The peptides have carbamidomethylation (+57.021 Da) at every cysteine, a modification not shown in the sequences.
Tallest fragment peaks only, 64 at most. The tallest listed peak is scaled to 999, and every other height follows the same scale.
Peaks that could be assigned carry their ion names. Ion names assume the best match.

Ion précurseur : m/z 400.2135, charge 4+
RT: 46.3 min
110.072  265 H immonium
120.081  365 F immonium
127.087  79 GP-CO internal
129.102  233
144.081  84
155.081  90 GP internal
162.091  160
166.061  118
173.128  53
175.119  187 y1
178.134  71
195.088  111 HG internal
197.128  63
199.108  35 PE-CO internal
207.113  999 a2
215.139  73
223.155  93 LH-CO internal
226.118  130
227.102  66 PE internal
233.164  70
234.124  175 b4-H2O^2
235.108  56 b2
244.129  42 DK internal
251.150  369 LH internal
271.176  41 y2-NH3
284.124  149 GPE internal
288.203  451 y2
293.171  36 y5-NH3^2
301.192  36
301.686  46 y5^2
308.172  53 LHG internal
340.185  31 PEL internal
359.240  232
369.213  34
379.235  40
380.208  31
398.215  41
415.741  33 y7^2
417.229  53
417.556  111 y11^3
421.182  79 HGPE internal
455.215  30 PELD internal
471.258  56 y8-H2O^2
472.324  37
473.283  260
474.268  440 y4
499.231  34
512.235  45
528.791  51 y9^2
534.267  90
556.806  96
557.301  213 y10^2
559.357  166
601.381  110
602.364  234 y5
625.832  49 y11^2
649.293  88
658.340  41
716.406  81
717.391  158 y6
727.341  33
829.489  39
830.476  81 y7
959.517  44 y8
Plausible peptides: {"SFLHGPELDKGQ(+0.98)LR": "99%"}
Modifications: deamidation on Q12; Chemical formula: C71H112N20O22; Precursor mass error: -0.7 ppm; Intensity explained: 67%; Cleavages seen: 11 of 13; Protein: CD70 antigen (CD70, P32970); Protein's organism: Homo sapiens; Stretches of unproven order: S1-F2, G11-Q12

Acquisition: Species of origin: Homo sapiens. Protease for the digest: trypsin. Fragmentation = HCD.